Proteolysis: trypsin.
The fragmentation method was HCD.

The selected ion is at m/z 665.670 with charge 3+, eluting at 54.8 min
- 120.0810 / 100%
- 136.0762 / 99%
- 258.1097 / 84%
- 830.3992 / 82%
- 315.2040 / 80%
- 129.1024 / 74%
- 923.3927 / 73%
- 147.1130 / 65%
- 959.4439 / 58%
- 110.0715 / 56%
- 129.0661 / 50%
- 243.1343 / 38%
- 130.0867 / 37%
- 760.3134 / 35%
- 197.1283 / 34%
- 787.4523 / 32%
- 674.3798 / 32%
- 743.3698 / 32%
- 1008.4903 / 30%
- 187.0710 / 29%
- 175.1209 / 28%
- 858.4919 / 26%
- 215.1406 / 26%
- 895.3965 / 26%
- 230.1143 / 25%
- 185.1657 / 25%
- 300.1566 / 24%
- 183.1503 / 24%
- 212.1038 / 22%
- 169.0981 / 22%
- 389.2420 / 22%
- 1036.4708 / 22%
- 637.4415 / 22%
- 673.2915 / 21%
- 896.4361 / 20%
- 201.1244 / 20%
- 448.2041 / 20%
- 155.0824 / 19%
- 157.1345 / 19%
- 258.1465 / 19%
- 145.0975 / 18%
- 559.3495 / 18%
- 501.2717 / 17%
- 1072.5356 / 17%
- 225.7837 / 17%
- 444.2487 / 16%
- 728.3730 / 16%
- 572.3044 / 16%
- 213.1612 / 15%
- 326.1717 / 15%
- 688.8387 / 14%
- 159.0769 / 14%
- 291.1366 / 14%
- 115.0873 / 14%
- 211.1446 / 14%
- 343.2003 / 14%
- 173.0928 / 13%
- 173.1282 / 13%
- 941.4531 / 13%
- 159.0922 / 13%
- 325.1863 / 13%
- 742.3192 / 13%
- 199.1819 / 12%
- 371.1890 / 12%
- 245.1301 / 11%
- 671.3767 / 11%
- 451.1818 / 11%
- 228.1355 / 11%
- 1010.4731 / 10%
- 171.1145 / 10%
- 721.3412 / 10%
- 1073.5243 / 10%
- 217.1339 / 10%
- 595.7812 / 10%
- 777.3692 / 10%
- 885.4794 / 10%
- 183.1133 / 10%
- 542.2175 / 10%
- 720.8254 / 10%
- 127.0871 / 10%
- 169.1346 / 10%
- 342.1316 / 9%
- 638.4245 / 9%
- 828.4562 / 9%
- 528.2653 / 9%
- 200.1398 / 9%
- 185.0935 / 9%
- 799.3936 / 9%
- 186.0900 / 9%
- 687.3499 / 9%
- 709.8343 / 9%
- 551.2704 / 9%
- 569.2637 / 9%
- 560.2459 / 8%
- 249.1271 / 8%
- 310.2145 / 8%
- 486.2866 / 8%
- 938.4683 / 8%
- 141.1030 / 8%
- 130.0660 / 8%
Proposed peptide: AQSRDDSYLTALDAVLEK, 98%
Formula: C85H139N23O32 | Calculated mass: 1993.9956 Da | Intensity explained: 30% | Backbone bonds with an ion: 10 of 17 | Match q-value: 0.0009 | Stretches of unproven order: A1-D6, A14-V15, L16-E17
Annotated peaks: y(1)-H2O (129.1024) | y(2)-NH3++ (130.0660) | y(1)-NH3 (130.0867) | immonium Y (136.0762) | y(1) (147.1130) | y(2)-H2O (258.1465) | int(ALD) (300.1566) | y(3) (389.2420) | y(5) (559.3495) | b(10)-H2O++ (560.2459) | b(10)++ (569.2637) | b(11)-H2O++ (595.7812) | b(6) (673.2915) | y(6) (674.3798) | b(13)-H2O++ (709.8343) | b(7)-H2O (742.3192) | b(7) (760.3134) | y(7) (787.4523) | y(8) (858.4919) | a(8) (895.3965) | b(8) (923.3927) | b(9) (1036.4708)